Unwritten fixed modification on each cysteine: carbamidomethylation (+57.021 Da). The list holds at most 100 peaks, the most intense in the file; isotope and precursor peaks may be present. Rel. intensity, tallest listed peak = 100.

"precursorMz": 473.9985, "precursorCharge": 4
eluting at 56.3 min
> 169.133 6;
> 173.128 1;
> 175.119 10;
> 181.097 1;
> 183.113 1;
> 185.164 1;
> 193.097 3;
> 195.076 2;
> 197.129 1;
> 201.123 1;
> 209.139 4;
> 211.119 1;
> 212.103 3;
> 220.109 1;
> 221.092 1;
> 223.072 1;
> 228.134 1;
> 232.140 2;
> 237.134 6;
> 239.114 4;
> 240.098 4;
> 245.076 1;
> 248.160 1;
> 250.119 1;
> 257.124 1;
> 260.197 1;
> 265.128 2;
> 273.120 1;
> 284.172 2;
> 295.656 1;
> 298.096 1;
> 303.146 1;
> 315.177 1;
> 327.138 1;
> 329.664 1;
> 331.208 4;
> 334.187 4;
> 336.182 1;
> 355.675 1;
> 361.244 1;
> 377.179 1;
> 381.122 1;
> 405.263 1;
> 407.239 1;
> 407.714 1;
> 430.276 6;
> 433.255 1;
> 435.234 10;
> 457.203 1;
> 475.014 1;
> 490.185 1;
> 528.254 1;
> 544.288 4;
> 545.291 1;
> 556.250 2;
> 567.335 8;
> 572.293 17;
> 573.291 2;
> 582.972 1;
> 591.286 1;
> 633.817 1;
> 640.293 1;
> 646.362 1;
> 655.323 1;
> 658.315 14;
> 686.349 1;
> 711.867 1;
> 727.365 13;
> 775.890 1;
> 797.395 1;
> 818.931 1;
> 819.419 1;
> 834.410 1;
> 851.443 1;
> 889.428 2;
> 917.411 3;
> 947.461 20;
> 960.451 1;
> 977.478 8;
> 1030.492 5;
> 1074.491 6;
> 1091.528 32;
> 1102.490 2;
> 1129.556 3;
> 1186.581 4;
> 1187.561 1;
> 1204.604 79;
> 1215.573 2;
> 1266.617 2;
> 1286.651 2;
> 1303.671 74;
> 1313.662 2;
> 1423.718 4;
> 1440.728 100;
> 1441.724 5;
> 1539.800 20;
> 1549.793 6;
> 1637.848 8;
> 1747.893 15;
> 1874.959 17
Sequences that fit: {"QQPVHVLNYRPSPSDR": 0.99}
Error: -0.2 ppm
Cleavages seen: 11 of 15
Protein: Uncharacterized protein (g.15095, A0A1B6FW22)
Precursor neutral mass: 1891.965 Da
Residues the ladder does not order: P11-P13, S14-D15
Annotation:
m/z 1440.728: y12
m/z 1204.604: y10
m/z 1303.671: y11
m/z 1091.528: y9
m/z 1539.800: y13
m/z 572.293: b5-H2O
m/z 1747.893: y15-NH3
m/z 658.315: y6
m/z 435.234: y11^3
m/z 175.119: y1
m/z 977.478: y8
m/z 1074.491: y9-NH3
m/z 169.133: PV-CO internal
m/z 237.134: VH internal
m/z 1441.724: y12 isotope
m/z 1423.718: y12-NH3
m/z 334.187: PVH internal
m/z 240.098: b2-NH3
m/z 239.114: b2-H2O
m/z 209.139: VH-CO internal
m/z 1286.651: y11-NH3
m/z 573.291: b5-H2O isotope
m/z 197.129: PV internal
m/z 433.255: PVHV internal
m/z 960.451: y8-NH3
m/z 457.203: y4-NH3
m/z 228.134: LN internal
m/z 336.182: b6-H2O^2
m/z 257.124: b2
m/z 818.931: y14^2
m/z 797.395: y7-NH3
m/z 377.179: y3
m/z 295.656: b5^2
m/z 273.120: y2-NH3
m/z 711.867: y12-H2O^2
m/z 407.714: y7^2
m/z 329.664: y6^2

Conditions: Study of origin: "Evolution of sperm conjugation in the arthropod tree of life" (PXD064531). Spermatostyles microdissected from seminal vesicles, sperm removed, solubilised in Laemmli buffer, separated by SDS-PAGE into 4 slices, in-gel trypsin digestion; nanoLC C18 90 min gradient on Orbitrap Fusion Lumos, data-dependent top-20 CID MS/MS. Sample details: organism: Cuerna striata; material: spermatostyles (pooled from several males); extract: SDS-PAGE gel slice, in-gel tryptic digest; fraction: gel slice 3. Proteolysis was carried out with trypsin. The experiment used Orbitrap Fusion Lumos as its mass spectrometer.